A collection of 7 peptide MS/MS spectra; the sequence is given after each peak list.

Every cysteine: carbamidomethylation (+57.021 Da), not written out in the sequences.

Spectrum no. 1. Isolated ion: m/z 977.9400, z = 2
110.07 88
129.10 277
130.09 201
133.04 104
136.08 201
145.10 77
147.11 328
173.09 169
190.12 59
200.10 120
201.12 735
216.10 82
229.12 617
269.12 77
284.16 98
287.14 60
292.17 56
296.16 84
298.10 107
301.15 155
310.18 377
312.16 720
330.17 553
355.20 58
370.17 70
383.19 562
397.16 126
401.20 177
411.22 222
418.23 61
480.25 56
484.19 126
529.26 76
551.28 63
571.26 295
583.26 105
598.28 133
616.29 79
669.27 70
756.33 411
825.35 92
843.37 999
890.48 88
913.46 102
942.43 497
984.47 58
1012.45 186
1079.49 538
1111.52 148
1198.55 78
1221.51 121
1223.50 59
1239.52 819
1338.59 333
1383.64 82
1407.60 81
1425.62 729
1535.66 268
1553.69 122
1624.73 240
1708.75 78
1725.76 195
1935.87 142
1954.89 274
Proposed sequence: DLTAQSVCHVSGQCTYK isolated at M+1
Probability: 90%
Competing matches: none
Molecular formula: C80H128N24O29S2 | Source protein: Pulmonary surfactant-associated protein B (LOC118265213, A0A9R0EA71) | Protein's organism: Spodoptera frugiperda
Ions assigned: 147.11 y1+ | 310.18 y2+ | 411.22 y3+ | 571.26 y4+ | 756.33 y6+ | 843.37 y7+ | 942.43 y8+ | 1079.49 y9+ | 1239.52 y10+ | 1338.59 y11+ | 1425.62 y12+ | 1553.69 y13+ | 1624.73 y14+ | 1725.76 y15+ | 229.12 b2+ | 330.17 b3+ | 401.20 b4+ | 529.26 b5+ | 616.29 b6+ | 1012.45 b9+ | 1111.52 b10+ | 1198.55 b11+ | 1383.64 b13+ | 129.10 y1-H2O+ | 130.09 y1-NH3+ | 292.17 y2-H2O+ | 825.35 y7-H2O+ | 1221.51 y10-H2O+ | 1407.60 y12-H2O+ | 1535.66 y13-H2O+ | 1708.75 y15-NH3+ | 312.16 b3-H2O+ | 383.19 b4-H2O+ | 598.28 b6-H2O+ | 201.12 a2+ | 145.10 internal TA-CO | 173.09 internal TA | 200.10 internal AQ | 216.10 internal QS | 269.12 internal AQS-H2O | 287.14 internal AQS | 298.10 internal CH | 301.15 internal TAQ | 397.16 internal VCH | 484.19 internal SVCH | 110.07 imm. H | 133.04 imm. C(cam) | 136.08 imm. Y

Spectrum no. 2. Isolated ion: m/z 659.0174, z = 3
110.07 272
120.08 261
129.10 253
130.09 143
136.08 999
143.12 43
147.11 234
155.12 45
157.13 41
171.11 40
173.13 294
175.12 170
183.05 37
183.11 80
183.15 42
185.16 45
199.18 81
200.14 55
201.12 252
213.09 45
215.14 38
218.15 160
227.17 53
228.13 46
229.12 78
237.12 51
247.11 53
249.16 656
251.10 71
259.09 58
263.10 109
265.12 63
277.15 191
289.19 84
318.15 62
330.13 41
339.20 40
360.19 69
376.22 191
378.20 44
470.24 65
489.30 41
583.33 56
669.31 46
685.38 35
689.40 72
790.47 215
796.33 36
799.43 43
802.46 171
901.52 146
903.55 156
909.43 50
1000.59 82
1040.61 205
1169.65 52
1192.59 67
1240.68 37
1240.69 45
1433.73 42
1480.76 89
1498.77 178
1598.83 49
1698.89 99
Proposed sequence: LYTVEEAEHLTSLISAAK
Probability: 99%
Competing matches: none
Molecular formula: C88H143N21O30
Ions assigned: 147.11 y1+ | 218.15 y2+ | 289.19 y3+ | 376.22 y4+ | 489.30 y5+ | 790.47 y8+ | 903.55 y9+ | 1040.61 y10+ | 1169.65 y11+ | 1240.69 y12+ | 1498.77 y14+ | 799.43 y15++ | 1698.89 y16+ | 277.15 b2+ | 378.20 b3+ | 129.10 y1-H2O+ | 130.09 y1-NH3+ | 200.14 y2-H2O+ | 201.12 y2-NH3+ | 1480.76 y14-H2O+ | 360.19 b3-H2O+ | 249.16 a2+ | 199.18 internal LI-CO | 215.14 internal LT | 227.17 internal LI | 229.12 internal VE | 237.12 internal YT-CO | 247.11 internal YT-H2O | 259.09 internal EE | 265.12 internal YT | 330.13 internal EEA | 110.07 imm. H | 136.08 imm. Y

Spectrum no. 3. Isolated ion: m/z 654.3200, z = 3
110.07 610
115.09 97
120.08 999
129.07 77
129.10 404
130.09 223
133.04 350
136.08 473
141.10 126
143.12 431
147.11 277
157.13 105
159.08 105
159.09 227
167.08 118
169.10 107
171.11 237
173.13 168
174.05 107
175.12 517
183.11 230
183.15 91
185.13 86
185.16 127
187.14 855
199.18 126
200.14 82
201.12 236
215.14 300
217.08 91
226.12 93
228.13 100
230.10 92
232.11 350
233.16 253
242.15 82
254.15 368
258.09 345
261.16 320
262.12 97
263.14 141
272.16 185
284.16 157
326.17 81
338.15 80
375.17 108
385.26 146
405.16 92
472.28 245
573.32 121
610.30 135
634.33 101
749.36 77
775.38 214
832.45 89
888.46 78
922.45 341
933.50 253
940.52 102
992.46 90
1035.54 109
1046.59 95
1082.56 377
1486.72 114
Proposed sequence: TLCVPCFPPHYDIVNK isolated at M+1
Probability: 85%
Competing matches: another sequence or form (15%)
Molecular formula: C89H134N22O24S2
Ions assigned: 147.11 y1+ | 261.16 y2+ | 888.46 y7+ | 1082.56 y9+ | 1486.72 y12+ | 215.14 b2+ | 375.17 b3+ | 129.10 y1-H2O+ | 130.09 y1-NH3+ | 187.14 a2+ | 405.16 internal PCF | 110.07 imm. H | 120.08 imm. F | 133.04 imm. C(cam) | 136.08 imm. Y

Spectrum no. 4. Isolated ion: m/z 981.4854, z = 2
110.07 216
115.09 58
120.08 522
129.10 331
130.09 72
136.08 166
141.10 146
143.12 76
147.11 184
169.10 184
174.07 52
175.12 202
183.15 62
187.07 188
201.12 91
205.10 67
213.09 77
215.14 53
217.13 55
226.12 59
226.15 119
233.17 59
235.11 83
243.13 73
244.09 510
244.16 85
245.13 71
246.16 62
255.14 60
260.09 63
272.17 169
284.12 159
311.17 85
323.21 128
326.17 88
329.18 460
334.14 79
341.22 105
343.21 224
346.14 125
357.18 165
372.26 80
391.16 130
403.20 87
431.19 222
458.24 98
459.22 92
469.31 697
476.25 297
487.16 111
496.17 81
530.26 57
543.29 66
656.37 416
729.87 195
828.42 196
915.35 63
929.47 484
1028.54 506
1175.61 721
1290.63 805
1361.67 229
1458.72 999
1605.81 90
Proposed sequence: GEGLFPAN(deam)FVTGDLAEAPR
Probability: 99%
Competing matches: none
Molecular formula: C88H132N22O29
Ions assigned: 175.12 y1+ | 272.17 y2+ | 343.21 y3+ | 543.29 y5+ | 656.37 y6+ | 828.42 y8+ | 929.47 y9+ | 1028.54 y10+ | 1175.61 y11+ | 1290.63 y12+ | 1361.67 y13+ | 1458.72 y14+ | 729.87 y14++ | 187.07 b2+ | 244.09 b3+ | 357.18 b4+ | 255.14 y2-NH3+ | 329.18 a4+ | 141.10 internal PA-CO | 169.10 internal PA | 201.12 internal VT | 217.13 internal FP-CO | 245.13 internal FP | 284.12 internal PAN(deam) | 334.14 internal AN(deam)F | 530.26 internal PAN(deam)FV | 120.08 imm. F

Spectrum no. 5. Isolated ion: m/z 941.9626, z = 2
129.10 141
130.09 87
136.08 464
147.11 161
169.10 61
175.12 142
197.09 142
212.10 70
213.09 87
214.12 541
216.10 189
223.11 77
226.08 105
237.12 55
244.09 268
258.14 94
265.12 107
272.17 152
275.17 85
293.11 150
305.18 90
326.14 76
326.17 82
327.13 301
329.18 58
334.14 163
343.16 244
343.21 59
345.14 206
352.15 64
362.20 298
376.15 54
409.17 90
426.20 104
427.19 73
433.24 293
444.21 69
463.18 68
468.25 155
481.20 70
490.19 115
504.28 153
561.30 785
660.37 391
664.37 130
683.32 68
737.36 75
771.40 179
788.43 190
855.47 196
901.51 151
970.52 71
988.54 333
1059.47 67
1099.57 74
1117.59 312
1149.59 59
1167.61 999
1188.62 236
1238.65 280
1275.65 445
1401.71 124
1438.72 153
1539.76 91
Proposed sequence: TSYEYAPTNPVQTSPAR isolated at M+1
Probability: 90%
Competing matches: none
Molecular formula: C82H124N22O29
Ions assigned: 175.12 y1+ | 343.21 y3+ | 855.47 y8+ | 1167.61 y11+ | 1238.65 y12+ | 1401.71 y13+ | 352.15 b3+ | 481.20 b4+ | 1149.59 y11-H2O+ | 334.14 b3-H2O+ | 463.18 b4-H2O+ | 329.18 internal VQT | 136.08 imm. Y

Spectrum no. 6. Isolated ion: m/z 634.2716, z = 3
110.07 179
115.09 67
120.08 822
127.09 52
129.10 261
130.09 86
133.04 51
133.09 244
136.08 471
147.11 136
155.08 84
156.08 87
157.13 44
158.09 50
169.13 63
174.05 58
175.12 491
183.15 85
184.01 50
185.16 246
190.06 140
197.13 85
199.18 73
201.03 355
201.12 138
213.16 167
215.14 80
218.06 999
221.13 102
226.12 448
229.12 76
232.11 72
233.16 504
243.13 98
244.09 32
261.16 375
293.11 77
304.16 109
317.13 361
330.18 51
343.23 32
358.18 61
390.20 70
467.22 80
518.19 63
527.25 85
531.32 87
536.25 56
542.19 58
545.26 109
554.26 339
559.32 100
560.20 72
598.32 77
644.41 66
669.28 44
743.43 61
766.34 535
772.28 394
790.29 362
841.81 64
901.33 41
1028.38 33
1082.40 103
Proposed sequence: GCVIFLEYEPDSYER with an aluminium ion in place of three protons (+23.958 Da) (unlocalised)
Probability: 90%
Competing matches: none
Ions assigned: 175.12 y1+ | 304.16 y2+ | 467.22 y3+ | 554.26 y4+ | 790.29 y6+ | 1082.40 y8+ | 218.06 b2+ | 317.13 b3+ | 158.09 y1-NH3+ | 536.25 y4-H2O+ | 772.28 y6-H2O+ | 901.33 y7-H2O+ | 190.06 a2+ | 185.16 internal VI-CO | 213.16 internal VI | 215.14 internal LE-CO | 233.16 internal IF-CO | 243.13 internal LE | 261.16 internal IF | 293.11 internal EY | 390.20 internal FLE | 120.08 imm. F | 133.04 imm. C(cam) | 136.08 imm. Y

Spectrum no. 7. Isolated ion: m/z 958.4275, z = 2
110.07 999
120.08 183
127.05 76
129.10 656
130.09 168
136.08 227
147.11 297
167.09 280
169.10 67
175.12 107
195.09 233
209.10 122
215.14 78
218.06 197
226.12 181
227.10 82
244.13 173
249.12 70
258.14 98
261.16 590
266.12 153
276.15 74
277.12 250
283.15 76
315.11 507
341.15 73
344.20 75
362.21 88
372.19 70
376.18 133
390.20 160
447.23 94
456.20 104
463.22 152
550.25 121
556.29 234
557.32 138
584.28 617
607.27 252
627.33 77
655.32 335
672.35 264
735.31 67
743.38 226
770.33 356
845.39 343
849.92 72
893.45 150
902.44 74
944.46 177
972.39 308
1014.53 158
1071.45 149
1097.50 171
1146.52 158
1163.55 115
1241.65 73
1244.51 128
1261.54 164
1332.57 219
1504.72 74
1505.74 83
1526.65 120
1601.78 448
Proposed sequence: FTIGHAW(diox)VSDYGSSDNK
Probability: 90%
Competing matches: none
Molecular formula: C84H118N22O30
Ions assigned: 147.11 y1+ | 261.16 y2+ | 376.18 y3+ | 463.22 y4+ | 550.25 y5+ | 607.27 y6+ | 770.33 y7+ | 972.39 y9+ | 1071.45 y10+ | 249.12 b2+ | 362.21 b3+ | 556.29 b5+ | 627.33 b6+ | 845.39 b7+ | 944.46 b8+ | 1146.52 b10+ | 129.10 y1-H2O+ | 130.09 y1-NH3+ | 244.13 y2-NH3+ | 344.20 b3-H2O+ | 167.09 internal GH-CO | 195.09 internal GH | 209.10 internal HA | 215.14 internal TI | 266.12 internal GHA | 110.07 imm. H | 120.08 imm. F | 136.08 imm. Y

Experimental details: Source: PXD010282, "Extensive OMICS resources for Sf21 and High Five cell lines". The study covers Spodoptera frugiperda and Trichoplusia ni. Protease for the digest: trypsin. Charge deconvolution was applied to those fragments whose charge was readable.